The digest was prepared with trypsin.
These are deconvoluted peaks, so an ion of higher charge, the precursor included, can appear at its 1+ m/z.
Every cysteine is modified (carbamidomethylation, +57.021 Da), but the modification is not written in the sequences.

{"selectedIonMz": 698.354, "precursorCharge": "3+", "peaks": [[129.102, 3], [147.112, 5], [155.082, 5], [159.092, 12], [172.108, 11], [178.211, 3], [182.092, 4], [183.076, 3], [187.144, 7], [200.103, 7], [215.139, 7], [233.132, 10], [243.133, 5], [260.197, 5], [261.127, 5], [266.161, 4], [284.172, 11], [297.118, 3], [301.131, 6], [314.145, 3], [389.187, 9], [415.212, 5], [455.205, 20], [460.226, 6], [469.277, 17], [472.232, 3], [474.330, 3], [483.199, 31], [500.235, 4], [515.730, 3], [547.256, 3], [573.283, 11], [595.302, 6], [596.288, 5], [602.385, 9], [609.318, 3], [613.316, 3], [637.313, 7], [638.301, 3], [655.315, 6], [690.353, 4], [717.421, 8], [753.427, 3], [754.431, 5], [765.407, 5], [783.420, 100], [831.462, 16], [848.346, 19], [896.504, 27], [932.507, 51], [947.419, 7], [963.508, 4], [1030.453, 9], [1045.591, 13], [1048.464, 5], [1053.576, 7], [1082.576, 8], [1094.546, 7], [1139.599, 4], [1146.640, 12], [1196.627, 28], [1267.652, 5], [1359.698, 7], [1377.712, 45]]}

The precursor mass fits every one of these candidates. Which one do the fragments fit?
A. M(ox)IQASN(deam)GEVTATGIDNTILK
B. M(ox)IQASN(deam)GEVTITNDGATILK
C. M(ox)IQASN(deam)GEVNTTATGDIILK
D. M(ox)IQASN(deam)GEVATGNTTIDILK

Answer: B
Matched ions (b and y): 13 for A, 17 for B, 10 for C and 10 for D.

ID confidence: highly likely, 95%
Fragment assignments: 129.102 y1-H2O, 147.112 y1, 187.144 y3^2, 233.132 a2, 260.197 y2, 261.127 b2, 389.187 b3, 460.226 b4, 474.330 y4, 547.256 b5, 602.385 y6, 717.421 y7, 831.462 y8, 848.346 b8, 932.507 y9, 947.419 b9, 1030.453 b10-H2O, 1045.591 y10, 1048.464 b10, 1146.640 y11